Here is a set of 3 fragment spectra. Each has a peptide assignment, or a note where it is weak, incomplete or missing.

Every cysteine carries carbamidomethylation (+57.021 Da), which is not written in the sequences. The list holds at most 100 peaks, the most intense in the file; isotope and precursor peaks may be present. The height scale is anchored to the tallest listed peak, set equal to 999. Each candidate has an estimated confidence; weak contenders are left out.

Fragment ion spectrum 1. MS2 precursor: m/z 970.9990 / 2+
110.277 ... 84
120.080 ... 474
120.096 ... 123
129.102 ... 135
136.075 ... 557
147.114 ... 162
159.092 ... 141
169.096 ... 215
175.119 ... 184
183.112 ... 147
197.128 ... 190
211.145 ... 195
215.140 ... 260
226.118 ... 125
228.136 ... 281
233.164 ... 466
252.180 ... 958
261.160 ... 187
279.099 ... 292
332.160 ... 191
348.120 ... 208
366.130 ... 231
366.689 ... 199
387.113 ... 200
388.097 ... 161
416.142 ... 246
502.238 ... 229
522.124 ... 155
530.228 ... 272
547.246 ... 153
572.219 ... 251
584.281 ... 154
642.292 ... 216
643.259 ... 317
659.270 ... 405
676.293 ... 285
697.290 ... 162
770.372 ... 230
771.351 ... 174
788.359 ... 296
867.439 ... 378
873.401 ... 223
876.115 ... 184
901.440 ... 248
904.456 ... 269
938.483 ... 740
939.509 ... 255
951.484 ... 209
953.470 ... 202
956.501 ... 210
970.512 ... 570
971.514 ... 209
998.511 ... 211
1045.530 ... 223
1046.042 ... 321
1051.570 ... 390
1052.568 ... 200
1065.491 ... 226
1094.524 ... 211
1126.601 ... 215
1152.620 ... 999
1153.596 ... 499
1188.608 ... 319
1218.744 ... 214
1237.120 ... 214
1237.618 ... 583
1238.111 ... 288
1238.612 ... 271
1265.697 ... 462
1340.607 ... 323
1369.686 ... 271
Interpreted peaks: 252.180 -> y2 | 867.439 -> y7 | 938.483 -> y8 | 1051.570 -> y9 | 1152.620 -> y10 | 1265.697 -> y11 | 261.160 -> b2 | 547.246 -> b5 | 676.293 -> b6 | 530.228 -> b5-NH3 | 659.270 -> b6-NH3 | 873.401 -> b8-NH3 | 233.164 -> a2 | 416.142 -> int(DGNE) | 120.080 -> imm. F | 1052.568 -> y9 isotope
Leading candidate: FLDGNELTLADCNLLPK(+8)
Est. probability: 99%
Share of listed intensity explained: 34%
Source protein: Chloride intracellular channel protein 1 (CLIC1, O00299)

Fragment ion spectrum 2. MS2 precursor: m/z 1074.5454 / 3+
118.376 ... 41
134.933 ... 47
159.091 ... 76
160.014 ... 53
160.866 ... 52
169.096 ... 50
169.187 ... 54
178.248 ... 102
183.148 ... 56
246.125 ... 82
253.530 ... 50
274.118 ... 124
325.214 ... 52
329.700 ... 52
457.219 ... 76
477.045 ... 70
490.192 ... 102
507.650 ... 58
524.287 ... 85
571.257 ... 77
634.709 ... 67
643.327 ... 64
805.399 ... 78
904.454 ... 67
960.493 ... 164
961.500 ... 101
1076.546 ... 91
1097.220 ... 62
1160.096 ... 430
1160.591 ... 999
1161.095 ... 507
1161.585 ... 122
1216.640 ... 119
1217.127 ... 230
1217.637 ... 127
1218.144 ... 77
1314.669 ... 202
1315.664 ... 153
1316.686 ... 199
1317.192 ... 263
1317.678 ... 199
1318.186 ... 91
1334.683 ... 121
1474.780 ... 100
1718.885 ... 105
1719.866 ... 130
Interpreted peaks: 524.287 -> y4 | 960.493 -> y8 | 1718.885 -> y16 | 1160.096 -> y22²⁺ | 1216.640 -> y23²⁺ | 1316.686 -> y25²⁺ | 274.118 -> b2 | 490.192 -> b4 | 571.257 -> b5-H2O | 246.125 -> a2 | 159.091 -> imm. W | 961.500 -> y8 isotope | 1160.591 -> y22²⁺ isotope | 1161.095 -> y22²⁺ 2nd isotope | 1317.192 -> y25²⁺ isotope
Leading candidate: SWTDVSLLPAFDAVGQLSSGTKPNPQVYSR picked at isotope +1
Est. probability: 45%
Alternatives: SWTDVSLLPAFDAVGQ(deam)LSSGTKPNPQVYSR - 20%

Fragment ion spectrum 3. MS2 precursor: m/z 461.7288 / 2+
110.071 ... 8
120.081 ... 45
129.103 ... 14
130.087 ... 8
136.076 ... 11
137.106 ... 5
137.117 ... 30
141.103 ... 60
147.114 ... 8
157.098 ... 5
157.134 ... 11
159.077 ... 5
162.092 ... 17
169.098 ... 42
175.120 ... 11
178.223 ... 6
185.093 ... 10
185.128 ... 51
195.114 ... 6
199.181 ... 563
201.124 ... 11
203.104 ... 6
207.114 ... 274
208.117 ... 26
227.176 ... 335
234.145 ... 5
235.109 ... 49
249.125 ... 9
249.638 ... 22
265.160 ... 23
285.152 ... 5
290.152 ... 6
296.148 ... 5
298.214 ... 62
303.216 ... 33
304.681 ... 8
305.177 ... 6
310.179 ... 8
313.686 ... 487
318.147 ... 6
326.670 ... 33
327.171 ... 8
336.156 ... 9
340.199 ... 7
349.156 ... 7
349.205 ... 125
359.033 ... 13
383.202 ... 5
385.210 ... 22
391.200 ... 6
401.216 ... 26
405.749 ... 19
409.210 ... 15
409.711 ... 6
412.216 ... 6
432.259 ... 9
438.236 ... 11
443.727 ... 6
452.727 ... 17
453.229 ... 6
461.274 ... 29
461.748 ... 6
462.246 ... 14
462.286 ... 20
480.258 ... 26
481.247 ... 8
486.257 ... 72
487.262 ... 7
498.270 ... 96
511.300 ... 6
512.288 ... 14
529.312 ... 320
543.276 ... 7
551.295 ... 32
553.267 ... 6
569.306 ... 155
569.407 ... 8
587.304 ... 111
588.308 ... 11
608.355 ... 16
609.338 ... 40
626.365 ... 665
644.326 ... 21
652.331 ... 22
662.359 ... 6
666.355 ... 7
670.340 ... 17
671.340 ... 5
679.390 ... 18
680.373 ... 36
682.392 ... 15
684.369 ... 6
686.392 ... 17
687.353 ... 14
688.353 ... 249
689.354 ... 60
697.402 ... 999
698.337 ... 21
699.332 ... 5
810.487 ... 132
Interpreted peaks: 185.128 -> y1 | 587.304 -> y5 | 688.353 -> y6 | 235.109 -> b2 | 336.156 -> b3 | 285.152 -> y5-H2O²⁺ | 670.340 -> y6-H2O | 318.147 -> b3-H2O | 207.114 -> a2 | 452.727 -> p-H2O²⁺ | 136.076 -> imm. Y | 208.117 -> a2 isotope | 453.229 -> p-H2O²⁺ isotope | 588.308 -> y5 isotope | 671.340 -> y6-H2O isotope | 689.354 -> y6 isotope
Leading candidate: YATSVSER(+10)
Est. probability: 35%

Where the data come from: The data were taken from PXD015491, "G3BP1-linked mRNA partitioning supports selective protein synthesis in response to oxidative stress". This one is from Homo sapiens. The study asks how the stress granule nucleator G3BP1 partitions mRNAs and proteins under arsenite-induced oxidative stress in prostate cancer PC-3 cells. For proteomics, APEX proximity labelling compared heavy SILAC cells expressing APEX-G3BP1 with light SILAC cells expressing empty APEX vector, with or without arsenite. Biotinylated proteins were pulled down with streptavidin and the light and heavy samples were mixed per run. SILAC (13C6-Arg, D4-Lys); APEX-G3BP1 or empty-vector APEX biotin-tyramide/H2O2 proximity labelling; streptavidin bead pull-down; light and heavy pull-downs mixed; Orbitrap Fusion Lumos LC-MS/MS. Experimental condition: strain: PC-3; material: cells; extract: streptavidin pull-down of APEX-biotinylated proteins; silac mix: light empty-vector APEX control and heavy APEX-G3BP1. Proteins were digested with trypsin. The measurements used Orbitrap Fusion Lumos as the mass spectrometer and HCD for fragmentation.